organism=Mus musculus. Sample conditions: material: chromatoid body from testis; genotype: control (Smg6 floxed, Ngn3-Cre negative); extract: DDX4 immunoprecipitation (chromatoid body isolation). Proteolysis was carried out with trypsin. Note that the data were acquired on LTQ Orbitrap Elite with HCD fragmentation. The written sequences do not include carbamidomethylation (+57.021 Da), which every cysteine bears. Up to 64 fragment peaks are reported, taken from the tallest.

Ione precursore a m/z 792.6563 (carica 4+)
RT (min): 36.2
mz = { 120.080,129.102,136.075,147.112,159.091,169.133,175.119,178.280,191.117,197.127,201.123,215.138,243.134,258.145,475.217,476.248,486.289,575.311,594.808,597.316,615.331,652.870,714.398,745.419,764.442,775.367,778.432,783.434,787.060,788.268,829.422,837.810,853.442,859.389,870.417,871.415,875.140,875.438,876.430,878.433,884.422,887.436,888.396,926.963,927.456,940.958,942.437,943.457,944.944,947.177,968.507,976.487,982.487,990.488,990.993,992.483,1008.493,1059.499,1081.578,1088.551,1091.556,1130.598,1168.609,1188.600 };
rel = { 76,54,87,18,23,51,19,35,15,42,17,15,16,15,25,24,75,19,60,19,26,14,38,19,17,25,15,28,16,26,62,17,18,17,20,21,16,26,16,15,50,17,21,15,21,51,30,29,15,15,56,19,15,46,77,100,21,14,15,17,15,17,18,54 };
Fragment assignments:
147.112 y1
486.289 y4
615.331 y5
714.398 y6
829.422 y7
992.483 y8
1091.556 y9
1188.600 y10
594.808 y10^2+
476.248 b4
575.311 b5
745.419 b7
884.422 b15^2+
940.958 b16^2+
990.488 b17^2+
1088.551 b19^2+
129.102 y1-18
258.145 y2-18
597.316 y5-18
191.117 a2
169.133 VP-28 internal
197.127 VP internal
215.138 IE-28 internal
243.134 IE internal
475.217 PVYD internal
120.080 imm. F
136.075 imm. Y
990.993 b17^2+ isotope
Candidates, best first:
1. AFKEVGIEFMDLYSHLVPVYDVEPLEK (confidence 0.99)
Modified residues: none
Molecular formula: C149H223N31O43S
Intensity explained: 61%
Cleavages seen: 13 of 26
Source protein: Pre-mRNA-processing-splicing factor 8 (Prpf8, Q99PV0)